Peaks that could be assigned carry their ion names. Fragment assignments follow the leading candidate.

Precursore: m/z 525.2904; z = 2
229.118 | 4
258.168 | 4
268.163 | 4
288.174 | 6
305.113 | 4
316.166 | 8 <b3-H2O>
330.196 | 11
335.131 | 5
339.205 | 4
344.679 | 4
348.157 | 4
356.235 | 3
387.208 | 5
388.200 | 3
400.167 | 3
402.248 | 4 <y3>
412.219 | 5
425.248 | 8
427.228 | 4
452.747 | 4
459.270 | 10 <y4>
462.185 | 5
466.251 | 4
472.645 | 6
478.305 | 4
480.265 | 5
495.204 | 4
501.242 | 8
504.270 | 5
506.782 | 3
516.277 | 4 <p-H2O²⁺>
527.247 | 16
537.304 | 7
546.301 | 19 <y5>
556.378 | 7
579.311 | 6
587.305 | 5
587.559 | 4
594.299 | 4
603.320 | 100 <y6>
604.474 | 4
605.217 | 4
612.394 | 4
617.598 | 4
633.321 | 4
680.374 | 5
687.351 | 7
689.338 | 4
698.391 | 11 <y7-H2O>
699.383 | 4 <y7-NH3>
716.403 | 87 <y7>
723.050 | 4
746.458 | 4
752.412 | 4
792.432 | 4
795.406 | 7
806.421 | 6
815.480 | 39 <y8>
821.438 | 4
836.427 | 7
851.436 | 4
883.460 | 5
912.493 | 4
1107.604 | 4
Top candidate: FSVLGSGLNR (99%)
Molecular formula: C46H76N14O14
Error: -0.3 ppm
Share of listed intensity explained: 51%
Bonds covered: 6 of 9
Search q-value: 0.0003
Protein: Immunoglobulin lambda variable 9-49 (IGLV9-49, A0A0B4J1Y8)
Location: 86-95
Measured neutral mass: 1048.566 Da
Order taken from the database: F1-S2, L8-R10

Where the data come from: The analysed material came from Homo sapiens. For digestion, trypsin was used. Note that the instrument was maXis.